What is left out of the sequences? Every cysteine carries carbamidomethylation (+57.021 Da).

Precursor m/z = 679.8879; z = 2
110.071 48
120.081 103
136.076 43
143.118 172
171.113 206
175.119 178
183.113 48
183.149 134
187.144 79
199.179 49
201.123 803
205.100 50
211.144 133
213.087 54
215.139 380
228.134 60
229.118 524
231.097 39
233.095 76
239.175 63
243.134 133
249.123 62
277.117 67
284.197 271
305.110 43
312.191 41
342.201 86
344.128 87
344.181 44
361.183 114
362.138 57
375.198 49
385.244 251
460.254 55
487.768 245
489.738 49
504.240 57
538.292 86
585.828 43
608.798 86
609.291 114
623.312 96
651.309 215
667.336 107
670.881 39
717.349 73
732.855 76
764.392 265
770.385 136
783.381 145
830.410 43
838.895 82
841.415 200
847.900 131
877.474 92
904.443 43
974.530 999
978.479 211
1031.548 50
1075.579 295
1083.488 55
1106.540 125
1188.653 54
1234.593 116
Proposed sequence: GLITPIIFEAER, firm, 99%
Mods: none; Formula: C63H103N15O18; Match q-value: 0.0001; Protein: dihydrolipoyllysine-residue acetyltransferase (PSYICH_LOCUS13433, A0A9P0D801); Residues: 379-390
Marked peaks: 120.081 is Imm-F; 143.118 is a2; 171.113 is b2; 175.119 is y1; 183.149 is PI-CO internal; 187.144 is IT-CO internal; 211.144 is PI internal; 215.139 is IT internal; 249.123 is FE-CO internal; 277.117 is FE internal; 284.197 is b3; 312.191 is ITP internal; 375.198 is y3; 385.244 is b4; 487.768 is y8++; 504.240 is y4; 538.292 is y9++; 585.828 is y10-H2O++; 651.309 is y5; 670.881 is prec-H2O++; 764.392 is y6; 877.474 is y7; 974.530 is y8; 1075.579 is y9; 1188.653 is y10
Another precursor seems to contribute: DLIETMVQQHAFYVGER, charge 3, m/z 679.34; its peaks: 229.118 is b2; 342.201 is b3; 361.183 is y3; 460.254 is y4; 623.312 is y5; 770.385 is y6; 841.415 is y7; 978.479 is y8; 1106.540 is y9; 1234.593 is y10

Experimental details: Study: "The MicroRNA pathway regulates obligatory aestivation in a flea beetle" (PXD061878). Sample species: Psylliodes chrysocephalus. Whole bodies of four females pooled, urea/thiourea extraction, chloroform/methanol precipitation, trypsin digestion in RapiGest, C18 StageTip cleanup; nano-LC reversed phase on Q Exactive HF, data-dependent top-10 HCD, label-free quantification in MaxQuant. The sample: material: whole body, adult females (pool of 4). The peptides result from digestion with trypsin. Which fragmentation method? HCD.